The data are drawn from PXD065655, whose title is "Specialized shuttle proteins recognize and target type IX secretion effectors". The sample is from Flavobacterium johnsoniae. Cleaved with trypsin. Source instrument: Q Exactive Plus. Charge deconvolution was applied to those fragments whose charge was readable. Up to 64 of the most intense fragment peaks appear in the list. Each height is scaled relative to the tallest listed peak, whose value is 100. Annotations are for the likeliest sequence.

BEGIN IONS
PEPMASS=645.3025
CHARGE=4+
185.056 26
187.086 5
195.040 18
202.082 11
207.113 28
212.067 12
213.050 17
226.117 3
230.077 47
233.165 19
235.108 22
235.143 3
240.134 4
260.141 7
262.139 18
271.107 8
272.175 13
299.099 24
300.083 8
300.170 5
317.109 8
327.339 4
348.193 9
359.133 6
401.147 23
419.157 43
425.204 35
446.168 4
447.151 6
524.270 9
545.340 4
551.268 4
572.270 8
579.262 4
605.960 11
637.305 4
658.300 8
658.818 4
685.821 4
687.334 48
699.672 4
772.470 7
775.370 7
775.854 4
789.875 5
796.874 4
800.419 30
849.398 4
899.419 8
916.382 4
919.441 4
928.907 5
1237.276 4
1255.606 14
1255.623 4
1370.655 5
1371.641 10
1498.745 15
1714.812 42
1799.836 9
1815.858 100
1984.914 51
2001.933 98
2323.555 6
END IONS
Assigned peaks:
262.139	y2
425.204	y3
524.270	y4
687.334	y5
800.419	y6
1255.606	y10
1370.655	y11
685.821	y11++
1498.745	y12
1714.812	y14
572.270	y14+++
1815.858	y15
605.960	y15+++
2001.933	y16
230.077	b2
317.109	b3
849.398	y14-NH3++
899.419	y15-H2O++
1984.914	y16-NH3
212.067	b2-H2O
213.050	b2-NH3
299.099	b3-H2O
300.083	b3-NH3
446.168	b4-H2O
447.151	b4-NH3
202.082	a2
207.113	SF-CO internal
235.108	SF internal
272.175	IW-CO internal
300.170	IW internal
348.193	SFI internal
Likeliest peptide: DNSFIWTSEKDGFNHIYVYDK
Reliability: 0.99
Calculated mass: 2577.1812 Da
Precursor error: -0.1 ppm
Bonds covered: 13 of 20
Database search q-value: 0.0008
Measured neutral mass: 2577.181 Da